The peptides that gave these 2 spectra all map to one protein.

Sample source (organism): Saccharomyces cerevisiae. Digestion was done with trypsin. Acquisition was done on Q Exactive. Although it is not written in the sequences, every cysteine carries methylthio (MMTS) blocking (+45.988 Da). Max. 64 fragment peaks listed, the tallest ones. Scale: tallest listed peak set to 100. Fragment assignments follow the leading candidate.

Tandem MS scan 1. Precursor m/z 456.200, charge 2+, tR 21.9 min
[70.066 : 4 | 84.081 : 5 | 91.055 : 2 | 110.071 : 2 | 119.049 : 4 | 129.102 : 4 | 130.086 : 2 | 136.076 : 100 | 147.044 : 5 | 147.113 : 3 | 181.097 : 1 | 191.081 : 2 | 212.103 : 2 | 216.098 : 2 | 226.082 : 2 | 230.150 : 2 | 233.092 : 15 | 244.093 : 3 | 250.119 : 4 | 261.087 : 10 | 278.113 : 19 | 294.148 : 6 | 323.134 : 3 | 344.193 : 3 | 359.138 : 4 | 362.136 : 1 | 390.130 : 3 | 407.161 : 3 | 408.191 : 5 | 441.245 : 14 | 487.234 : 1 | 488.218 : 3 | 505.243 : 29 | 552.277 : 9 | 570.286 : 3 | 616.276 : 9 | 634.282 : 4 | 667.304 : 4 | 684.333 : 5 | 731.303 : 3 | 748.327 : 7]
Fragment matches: y1 +K = 147.11, y2 +M(ox) = 294.15, y3 +N = 408.19, y4 +P = 505.24, y5 +E = 634.28, y6 +N = 748.33, b2 +YN = 278.11, y1-H2O = 129.10, y1-NH3 = 130.09, y2-CH4SO = 230.15, y3-CH4SO = 344.19, y4-CH4SO = 441.25, y4-H2O = 487.23, y4-NH3 = 488.22, y5-CH4SO = 570.29, y5-H2O = 616.28, y6-CH4SO = 684.33, y6-NH3 = 731.30, b2-NH3 = 261.09, b3-NH3 = 390.13, a2 = 250.12, int PN = 212.10, int NE-CO = 216.10, int NE-H2O = 226.08, int NE = 244.09, int PNM(ox) = 359.14, immonium P = 70.07, immonium K-NH3 = 84.08, immonium Y = 136.08
Peptide: YNEPNM(ox)K - 0.99

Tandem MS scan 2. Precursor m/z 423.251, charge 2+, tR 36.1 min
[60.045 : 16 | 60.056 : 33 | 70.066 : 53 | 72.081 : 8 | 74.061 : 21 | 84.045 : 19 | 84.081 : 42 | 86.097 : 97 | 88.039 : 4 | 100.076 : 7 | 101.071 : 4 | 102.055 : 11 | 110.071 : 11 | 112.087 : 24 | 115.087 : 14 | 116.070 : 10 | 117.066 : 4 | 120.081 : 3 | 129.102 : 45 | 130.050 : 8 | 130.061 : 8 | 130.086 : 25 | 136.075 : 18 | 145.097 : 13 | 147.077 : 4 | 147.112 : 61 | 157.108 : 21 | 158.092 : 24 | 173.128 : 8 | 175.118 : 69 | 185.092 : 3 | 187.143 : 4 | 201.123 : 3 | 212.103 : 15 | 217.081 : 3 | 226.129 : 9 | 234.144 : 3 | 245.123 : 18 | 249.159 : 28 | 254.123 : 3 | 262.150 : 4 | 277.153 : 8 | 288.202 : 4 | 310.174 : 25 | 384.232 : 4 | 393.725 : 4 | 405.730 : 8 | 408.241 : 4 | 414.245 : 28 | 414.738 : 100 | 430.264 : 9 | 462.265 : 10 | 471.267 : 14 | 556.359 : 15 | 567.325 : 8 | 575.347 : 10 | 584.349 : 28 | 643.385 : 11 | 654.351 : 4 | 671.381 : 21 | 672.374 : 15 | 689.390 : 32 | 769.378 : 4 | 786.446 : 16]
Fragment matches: y1 +R = 175.12, y2 +S = 262.15, y4 +SL = 462.27, y5 +L = 575.35, y6 +N = 689.39, b3 +RNL = 384.23, b4 +S = 471.27, b5 +L = 584.35, b6 +S = 671.38, y1-H2O = 157.11, y1-NH3 = 158.09, y2-NH3 = 245.12, b2-NH3 = 254.12, b5-NH3 = 567.33, b6-NH3 = 654.35, a6 = 643.39, precursor-H2O++ = 414.25, precursor-NH3++ = 414.74, int LS-CO = 173.13, int LS = 201.12, immonium S = 60.05, immonium L/I = 86.10, immonium R-NH3 = 112.09
Peptide: RNLSLSR - 0.99

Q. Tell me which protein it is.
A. Protein PAL1 (PAL1, Q05518).

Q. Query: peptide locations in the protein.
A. RNLSLSR (413-419), YNEPNMK (471-477).

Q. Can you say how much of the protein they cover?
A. Sequence coverage is 3% (14 of 499 residues).